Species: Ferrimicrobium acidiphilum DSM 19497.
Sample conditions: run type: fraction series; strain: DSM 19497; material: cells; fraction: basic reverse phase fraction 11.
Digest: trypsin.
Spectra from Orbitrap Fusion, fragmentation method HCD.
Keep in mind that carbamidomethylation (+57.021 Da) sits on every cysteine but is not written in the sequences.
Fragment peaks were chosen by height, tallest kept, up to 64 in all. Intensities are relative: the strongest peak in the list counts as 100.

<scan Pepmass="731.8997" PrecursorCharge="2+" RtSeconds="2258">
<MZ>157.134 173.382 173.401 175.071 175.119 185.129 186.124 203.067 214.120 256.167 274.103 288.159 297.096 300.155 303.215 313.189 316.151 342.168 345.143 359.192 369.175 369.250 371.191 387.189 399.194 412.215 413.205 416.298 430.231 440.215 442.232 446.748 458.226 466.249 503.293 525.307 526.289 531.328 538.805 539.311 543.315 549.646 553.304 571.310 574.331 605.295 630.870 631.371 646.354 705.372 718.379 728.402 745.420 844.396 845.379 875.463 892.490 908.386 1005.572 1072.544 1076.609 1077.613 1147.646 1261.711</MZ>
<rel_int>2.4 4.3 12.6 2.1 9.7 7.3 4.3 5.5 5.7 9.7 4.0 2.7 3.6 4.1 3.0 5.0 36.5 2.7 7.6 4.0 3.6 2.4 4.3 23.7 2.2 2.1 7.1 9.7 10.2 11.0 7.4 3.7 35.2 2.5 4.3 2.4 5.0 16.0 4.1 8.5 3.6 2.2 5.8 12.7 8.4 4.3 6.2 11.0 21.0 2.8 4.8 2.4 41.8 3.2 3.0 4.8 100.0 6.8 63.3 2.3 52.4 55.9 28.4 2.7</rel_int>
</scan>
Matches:
1. SDLAALFVDDLKR	0.99
Precursor mass error: +1.4 ppm
Matched intensity: 83%
Cleavages seen: 11 of 12
Organism: Ferrimicrobium acidiphilum
Measured neutral mass: 1461.785 Da
Ions assigned:
* 157.13 = internal LA-28
* 175.07 = a2
* 175.12 = y1
* 185.13 = internal LA
* 203.07 = b2
* 256.17 = internal LAA
* 288.16 = a3
* 300.16 = internal DLA
* 303.22 = y2
* 316.15 = b3
* 359.19 = a4
* 369.18 = b4-18
* 369.25 = internal LAAL
* 371.19 = internal DLAA
* 387.19 = b4
* 416.30 = y3
* 430.23 = a5
* 440.22 = b5-18
* 446.75 = y7(2+)
* 458.23 = b5
* 503.29 = y8(2+)
* 531.33 = y4
* 538.81 = y9(2+)
* 543.32 = a6
* 553.30 = b6-18
* 571.31 = b6
* 574.33 = y10(2+)
* 630.87 = y11(2+)
* 646.35 = y5
* 718.38 = b7
* 728.40 = y6-17
* 745.42 = y6
* 875.46 = y7-17
* 892.49 = y7
* 1005.57 = y8
* 1076.61 = y9
* 1077.61 = y9 isotope
* 1147.65 = y10